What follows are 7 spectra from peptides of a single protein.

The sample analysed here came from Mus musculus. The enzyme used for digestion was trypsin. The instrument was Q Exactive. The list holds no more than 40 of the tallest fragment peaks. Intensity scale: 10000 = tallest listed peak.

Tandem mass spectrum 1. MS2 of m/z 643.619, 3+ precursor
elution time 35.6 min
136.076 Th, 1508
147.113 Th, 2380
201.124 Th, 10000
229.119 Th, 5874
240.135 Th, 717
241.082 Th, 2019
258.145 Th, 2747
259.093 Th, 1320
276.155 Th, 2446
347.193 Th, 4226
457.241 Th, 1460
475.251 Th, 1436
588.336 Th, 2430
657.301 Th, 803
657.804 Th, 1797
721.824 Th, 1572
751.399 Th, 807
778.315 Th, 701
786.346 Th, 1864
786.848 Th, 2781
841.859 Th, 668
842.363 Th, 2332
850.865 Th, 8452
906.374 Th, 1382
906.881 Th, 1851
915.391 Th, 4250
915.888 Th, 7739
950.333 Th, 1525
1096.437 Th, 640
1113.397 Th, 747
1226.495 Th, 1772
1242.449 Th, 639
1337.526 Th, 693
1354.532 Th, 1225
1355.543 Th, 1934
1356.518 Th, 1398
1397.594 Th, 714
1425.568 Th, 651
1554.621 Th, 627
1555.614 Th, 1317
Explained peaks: 147.113 (y1 +K), 276.155 (y2 +E), 347.193 (y3 +A), 475.251 (y4 +Q), 588.336 (y5 +L), 751.399 (y6 +Y), 657.301 (y10 2+), 721.824 (y11 2+ +E), 786.346 (y12 2+ +E), 850.865 (y13 2+ +E), 915.391 (y14 2+ +E), 229.119 (b2 +VE), 258.145 (y2-H2O), 457.241 (y4-H2O), 841.859 (y13-H2O 2+), 906.881 (y14-NH3 2+), 201.124 (a2), 241.082 (int(EE-H2O)), 259.093 (int(EE)), 136.076 (Y immonium), 786.848 (y12 2+ M+1), 915.888 (y14 2+ M+1)
Likeliest peptide: VEEEEERC[Methylthio]QYLQAEK 99%

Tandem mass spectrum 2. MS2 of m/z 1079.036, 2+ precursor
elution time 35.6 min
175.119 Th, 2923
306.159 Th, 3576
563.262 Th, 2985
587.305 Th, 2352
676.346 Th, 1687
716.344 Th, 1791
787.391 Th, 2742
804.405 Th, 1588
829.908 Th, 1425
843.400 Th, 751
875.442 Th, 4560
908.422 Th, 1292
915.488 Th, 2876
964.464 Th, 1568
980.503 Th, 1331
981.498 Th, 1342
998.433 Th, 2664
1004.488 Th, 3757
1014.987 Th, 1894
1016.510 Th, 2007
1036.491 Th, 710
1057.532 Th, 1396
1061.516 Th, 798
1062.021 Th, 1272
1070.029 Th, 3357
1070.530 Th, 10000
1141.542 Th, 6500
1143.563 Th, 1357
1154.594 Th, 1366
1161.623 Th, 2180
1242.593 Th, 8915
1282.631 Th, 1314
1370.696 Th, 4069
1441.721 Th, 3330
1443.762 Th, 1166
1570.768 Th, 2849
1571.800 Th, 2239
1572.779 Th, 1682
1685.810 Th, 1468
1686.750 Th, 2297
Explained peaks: 175.119 (y1 +R), 306.159 (y2 +M), 563.262 (y4 +QE), 676.346 (y5 +I), 804.405 (y6 +Q), 875.442 (y7 +A), 1004.488 (y8 +E), 1141.542 (y9 +H), 1242.593 (y10 +T), 1370.696 (y11 +K), 1441.721 (y12 +A), 1570.768 (y13 +E), 843.400 (y14 2+ +D), 964.464 (y16 2+ +LE), 1014.987 (y17 2+ +T), 587.305 (b5), 716.344 (b6 +E), 787.391 (b7 +A), 915.488 (b8 +K), 1282.631 (b11 +THE), 1070.029 (precursor-H2O 2+), 1070.530 (precursor-NH3 2+)
Likeliest peptide: KTLEDEAKTHEAQIQEMR 99%

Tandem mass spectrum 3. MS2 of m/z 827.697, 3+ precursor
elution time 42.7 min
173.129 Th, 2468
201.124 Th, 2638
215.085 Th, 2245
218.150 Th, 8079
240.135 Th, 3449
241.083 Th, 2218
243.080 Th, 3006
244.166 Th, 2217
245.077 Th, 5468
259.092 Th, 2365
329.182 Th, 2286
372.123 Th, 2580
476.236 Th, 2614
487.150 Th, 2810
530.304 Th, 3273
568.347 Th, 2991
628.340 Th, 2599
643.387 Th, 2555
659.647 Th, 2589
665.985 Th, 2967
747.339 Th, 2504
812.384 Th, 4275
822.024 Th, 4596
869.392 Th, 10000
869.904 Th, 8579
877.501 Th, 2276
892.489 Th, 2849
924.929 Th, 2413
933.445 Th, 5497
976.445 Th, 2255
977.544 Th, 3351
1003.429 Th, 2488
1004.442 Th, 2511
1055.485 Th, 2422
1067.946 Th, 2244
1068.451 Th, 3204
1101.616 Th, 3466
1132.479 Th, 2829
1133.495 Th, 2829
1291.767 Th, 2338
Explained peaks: 218.150 (y2 +AK), 476.236 (y4 +EE), 976.445 (y8), 812.384 (y13 2+), 869.392 (y14 2+ +N), 933.445 (y15 2+ +K), 1055.485 (y17 2+ +DE), 243.080 (b2 +[Gln->pyro-Glu]-QM), 372.123 (b3 +E), 487.150 (b4 +D), 1003.429 (b16 2+), 1067.946 (b17 2+ +E), 1132.479 (b18 2+ +E), 201.124 (y2-NH3), 329.182 (y3-H2O), 924.929 (y15-NH3 2+), 215.085 (a2), 822.024 (precursor-NH3 3+), 241.083 (int(EE-H2O)), 245.077 (int(ED)), 259.092 (int(EE)), 1068.451 (b17 2+ M+1)
Likeliest peptide: [Gln->pyro-Glu]-QMEDEKNSFREQLEEEEEAK 99%

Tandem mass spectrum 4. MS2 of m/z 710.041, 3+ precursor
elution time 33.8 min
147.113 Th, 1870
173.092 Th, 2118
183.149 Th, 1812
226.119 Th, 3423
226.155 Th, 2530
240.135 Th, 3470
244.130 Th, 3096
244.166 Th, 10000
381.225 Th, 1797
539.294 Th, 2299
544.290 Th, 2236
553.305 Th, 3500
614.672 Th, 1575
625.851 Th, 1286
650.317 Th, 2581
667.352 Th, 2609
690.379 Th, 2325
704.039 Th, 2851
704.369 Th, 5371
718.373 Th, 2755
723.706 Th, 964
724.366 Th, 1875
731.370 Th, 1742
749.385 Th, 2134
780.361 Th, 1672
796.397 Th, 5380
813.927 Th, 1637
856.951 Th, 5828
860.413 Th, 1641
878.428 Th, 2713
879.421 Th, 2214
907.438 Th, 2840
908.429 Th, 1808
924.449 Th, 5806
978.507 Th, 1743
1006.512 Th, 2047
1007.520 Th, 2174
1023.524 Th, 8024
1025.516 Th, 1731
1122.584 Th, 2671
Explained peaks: 147.113 (y1 +K), 244.166 (y2 +P), 381.225 (y3 +H), 539.294 (y5 +GT), 667.352 (y6 +Q), 796.397 (y7 +E), 924.449 (y8 +Q), 1023.524 (y9 +V), 1122.584 (y10 +V), 625.851 (y11 2+ +K), 856.951 (y15 2+), 978.507 (y17 2+ +DK), 173.092 (b2 +AT), 650.317 (b6), 749.385 (b7 +V), 878.428 (b8 +E), 1006.512 (b9 +K), 553.305 (b10 2+ +V), 226.155 (y2-H2O), 907.438 (y8-NH3), 860.413 (b8-H2O), 544.290 (b10-H2O 2+), 704.039 (precursor-H2O 3+), 704.369 (precursor-NH3 3+), 244.130 (int(DK)), 1007.520 (b9 M+1)
Likeliest peptide: ATDKSFVEKVVQEQGTHPK 99%

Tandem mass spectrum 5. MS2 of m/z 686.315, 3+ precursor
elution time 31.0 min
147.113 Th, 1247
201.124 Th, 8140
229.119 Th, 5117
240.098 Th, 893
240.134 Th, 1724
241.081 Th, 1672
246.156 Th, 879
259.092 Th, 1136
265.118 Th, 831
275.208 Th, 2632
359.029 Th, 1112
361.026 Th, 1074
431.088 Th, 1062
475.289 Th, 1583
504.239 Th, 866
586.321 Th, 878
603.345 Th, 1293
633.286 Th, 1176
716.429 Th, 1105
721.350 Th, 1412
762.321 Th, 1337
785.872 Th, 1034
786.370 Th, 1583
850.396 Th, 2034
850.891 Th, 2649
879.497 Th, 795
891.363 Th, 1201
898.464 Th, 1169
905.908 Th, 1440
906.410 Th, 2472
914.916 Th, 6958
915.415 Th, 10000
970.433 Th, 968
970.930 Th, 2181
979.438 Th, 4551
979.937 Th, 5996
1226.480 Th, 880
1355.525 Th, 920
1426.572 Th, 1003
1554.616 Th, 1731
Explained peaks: 147.113 (y1 +K), 275.208 (y2 +K), 475.289 (y4 +AE), 603.345 (y5 +Q), 716.429 (y6 +L), 879.497 (y7 +Y), 721.350 (y11 2+), 785.872 (y12 2+ +E), 850.396 (y13 2+ +E), 914.916 (y14 2+ +E), 979.438 (y15 2+ +E), 229.119 (b2 +VE), 586.321 (y5-NH3), 905.908 (y14-H2O 2+), 906.410 (y14-NH3 2+), 970.433 (y15-H2O 2+), 970.930 (y15-NH3 2+), 201.124 (a2), 241.081 (int(EE-H2O)), 259.092 (int(EE)), 786.370 (y12 2+ M+1), 850.891 (y13 2+ M+1), 915.415 (y14 2+ M+1), 979.937 (y15 2+ M+1)
Likeliest peptide: VEEEEERC[Methylthio]QYLQAEKK 99%

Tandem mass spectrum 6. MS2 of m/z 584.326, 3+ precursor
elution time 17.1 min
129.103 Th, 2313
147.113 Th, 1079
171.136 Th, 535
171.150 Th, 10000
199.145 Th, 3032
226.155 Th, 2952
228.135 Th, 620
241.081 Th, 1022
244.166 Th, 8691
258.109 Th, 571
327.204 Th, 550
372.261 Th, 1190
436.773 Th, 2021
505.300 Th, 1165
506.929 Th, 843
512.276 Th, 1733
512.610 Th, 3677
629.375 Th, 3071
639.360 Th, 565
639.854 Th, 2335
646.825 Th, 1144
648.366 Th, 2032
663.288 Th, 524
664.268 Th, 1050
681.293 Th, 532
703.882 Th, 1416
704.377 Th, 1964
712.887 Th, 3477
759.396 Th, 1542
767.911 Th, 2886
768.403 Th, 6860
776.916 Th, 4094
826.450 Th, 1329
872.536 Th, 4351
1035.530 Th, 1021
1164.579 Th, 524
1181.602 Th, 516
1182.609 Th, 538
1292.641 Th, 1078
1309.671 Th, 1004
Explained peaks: 147.113 (y1 +K), 244.166 (y2 +P), 372.261 (y3 +K), 872.536 (y7), 436.773 (y7 2+), 505.300 (y8 2+ +H), 648.366 (y11 2+ +QGT), 712.887 (y12 2+ +E), 776.916 (y13 2+ +Q), 826.450 (y14 2+ +V), 199.145 (b2 +VV), 327.204 (b3 +Q), 129.103 (y1-H2O), 226.155 (y2-H2O), 639.360 (y11-H2O 2+), 639.854 (y11-NH3 2+), 703.882 (y12-H2O 2+), 704.377 (y12-NH3 2+), 767.911 (y13-H2O 2+), 768.403 (y13-NH3 2+), 171.150 (a2), 228.135 (int(VQ)), 258.109 (int(QE)), 629.375 (int(PKFQK))
Likeliest peptide: VVQEQGTHPKFQKPK 99%

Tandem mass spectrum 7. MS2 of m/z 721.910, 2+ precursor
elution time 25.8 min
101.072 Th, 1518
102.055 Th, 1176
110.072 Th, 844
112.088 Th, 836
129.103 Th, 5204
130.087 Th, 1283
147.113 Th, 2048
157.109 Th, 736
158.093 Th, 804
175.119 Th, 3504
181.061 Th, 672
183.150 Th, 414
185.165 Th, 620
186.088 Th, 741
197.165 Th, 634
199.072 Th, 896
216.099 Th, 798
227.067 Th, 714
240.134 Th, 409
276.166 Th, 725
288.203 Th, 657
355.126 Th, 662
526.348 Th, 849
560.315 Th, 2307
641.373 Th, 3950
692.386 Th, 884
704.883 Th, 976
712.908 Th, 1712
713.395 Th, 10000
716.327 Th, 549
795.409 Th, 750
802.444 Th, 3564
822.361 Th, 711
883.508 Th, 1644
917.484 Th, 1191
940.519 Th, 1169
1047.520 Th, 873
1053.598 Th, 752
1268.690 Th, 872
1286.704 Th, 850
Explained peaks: 175.119 (y1 +R), 560.315 (y5), 802.444 (y7 +LE), 917.484 (y8 +D), 1286.704 (y11 +LQK), 526.348 (b4), 641.373 (b5 +D), 883.508 (b7 +LE), 940.519 (b8 +G), 1053.598 (b9 +L), 1268.690 (b11 +SQ), 157.109 (y1-H2O), 158.093 (y1-NH3), 712.908 (precursor-H2O 2+), 713.395 (precursor-NH3 2+), 216.099 (int(SQ)), 101.072 (Q immonium), 102.055 (E immonium), 112.088 (R-NH3 immonium)
Likeliest peptide: RLQKDLEGLSQR 99%

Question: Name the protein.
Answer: Myosin-9 (Myh9, Q8VDD5).